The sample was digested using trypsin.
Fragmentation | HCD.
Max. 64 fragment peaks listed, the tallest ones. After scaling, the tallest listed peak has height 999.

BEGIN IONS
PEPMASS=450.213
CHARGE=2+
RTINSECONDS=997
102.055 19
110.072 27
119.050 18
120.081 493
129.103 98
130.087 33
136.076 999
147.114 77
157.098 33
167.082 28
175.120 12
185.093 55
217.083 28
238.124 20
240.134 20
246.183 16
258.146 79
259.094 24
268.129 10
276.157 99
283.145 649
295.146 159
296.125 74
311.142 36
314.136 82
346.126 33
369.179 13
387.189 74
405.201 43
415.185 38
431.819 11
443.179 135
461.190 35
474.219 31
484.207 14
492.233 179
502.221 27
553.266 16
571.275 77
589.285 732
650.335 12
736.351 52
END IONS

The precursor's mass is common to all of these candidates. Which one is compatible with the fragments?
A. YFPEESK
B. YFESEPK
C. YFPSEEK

(C)
Looking at matched b and y ions, we get 6 for A, 5 for B and 8 for C.

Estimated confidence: 99%
Fragment annotation:
136.076 Imm-Y
589.285 y5
283.145 a2
120.081 Imm-F
492.233 y4
295.146 y5^2
443.179 internal PSEE
276.157 y2
129.103 y1-18
314.136 internal PSE
258.146 y2-18
147.114 y1
571.275 y5-18
296.125 internal PSE-18
387.189 y3-18
185.093 internal PS
736.351 y6
405.201 y3
311.142 b2
130.087 y1-17
346.126 internal SEE
157.098 internal PS-28
474.219 y4-18
217.083 internal SE
167.082 internal PS-18
259.094 internal EE
102.055 Imm-E